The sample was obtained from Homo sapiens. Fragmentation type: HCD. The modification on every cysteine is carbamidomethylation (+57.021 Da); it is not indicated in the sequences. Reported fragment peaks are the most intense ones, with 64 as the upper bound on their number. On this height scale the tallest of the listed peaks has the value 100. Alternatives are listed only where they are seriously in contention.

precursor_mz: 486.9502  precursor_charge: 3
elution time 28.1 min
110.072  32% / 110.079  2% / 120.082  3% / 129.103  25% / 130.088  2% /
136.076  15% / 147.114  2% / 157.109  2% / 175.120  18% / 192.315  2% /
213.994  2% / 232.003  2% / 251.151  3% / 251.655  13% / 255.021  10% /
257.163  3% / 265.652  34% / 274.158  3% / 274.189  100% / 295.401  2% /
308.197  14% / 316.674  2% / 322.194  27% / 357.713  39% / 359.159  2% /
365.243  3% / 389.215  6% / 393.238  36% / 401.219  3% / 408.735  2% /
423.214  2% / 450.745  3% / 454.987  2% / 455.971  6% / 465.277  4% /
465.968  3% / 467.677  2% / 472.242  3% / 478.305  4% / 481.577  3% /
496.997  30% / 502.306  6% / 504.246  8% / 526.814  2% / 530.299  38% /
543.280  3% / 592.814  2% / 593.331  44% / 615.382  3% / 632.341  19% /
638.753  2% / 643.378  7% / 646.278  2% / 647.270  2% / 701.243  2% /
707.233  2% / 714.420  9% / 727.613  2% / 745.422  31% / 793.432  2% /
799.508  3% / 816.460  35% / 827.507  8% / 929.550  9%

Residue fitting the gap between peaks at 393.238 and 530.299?
Gap 137.061: histidine (H), residue mass 137.059.

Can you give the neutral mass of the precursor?
The m/z less the proton mass (1.00728), all multiplied by 3, is 1457.829 Da.

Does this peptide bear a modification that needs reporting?
No modifications to list.

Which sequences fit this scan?
RVHHLALKDDVR
P(correct): 0.99

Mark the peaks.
[(110.07, "imm H"), (120.08, "b2-NH3++"), (157.11, "y1-H2O"), (175.12, "y1"), (251.15, "internal-HL"), (257.16, "y2-NH3"), (265.65, "b4++"), (274.19, "y2"), (316.67, "y5++"), (322.19, "b5++"), (357.71, "b6++"), (359.16, "internal-KDD"), (365.24, "a3"), (389.22, "y3"), (393.24, "b3"), (408.74, "y7++"), (465.28, "y8++"), (472.24, "internal-LKDD"), (478.31, "b8++"), (502.31, "a4"), (504.25, "y4"), (526.81, "b9-H2O++"), (530.30, "b4"), (593.33, "b10++"), (632.34, "y5"), (643.38, "b5"), (714.42, "b6"), (745.42, "y6"), (799.51, "a7"), (816.46, "y7"), (827.51, "b7"), (929.55, "y8")]

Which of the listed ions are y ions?
y1, y2, y3, y4, y5, y6, y7 and y8.

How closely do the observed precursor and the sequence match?
Compared with the calculated m/z (486.9478), the error amounts to +5.0 ppm.